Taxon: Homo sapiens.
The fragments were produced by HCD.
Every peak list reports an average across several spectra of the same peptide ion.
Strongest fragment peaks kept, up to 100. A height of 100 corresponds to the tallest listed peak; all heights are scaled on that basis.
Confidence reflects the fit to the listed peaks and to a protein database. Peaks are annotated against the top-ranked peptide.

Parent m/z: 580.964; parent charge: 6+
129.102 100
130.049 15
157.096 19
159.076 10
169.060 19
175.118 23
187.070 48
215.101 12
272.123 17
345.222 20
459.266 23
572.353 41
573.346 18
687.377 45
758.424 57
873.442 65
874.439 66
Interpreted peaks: 129.102 = int(GV-CO); 157.096 = int(GV); 159.076 = int(DA-CO); 175.118 = y1; 187.070 = int(DA); 215.101 = int(VD); 272.123 = int(GVD); 345.222 = y3; 459.266 = y4; 572.353 = y5; 573.346 = y5 13C; 687.377 = y6; 758.424 = y7; 873.442 = y8; 874.439 = y8 13C
Putative peptide: RMTLDDFRIKFEMEQNLRQGVDADINGLR (0.90)
Modifications: none; Residues the ladder does not order: R1-V21, G27-L28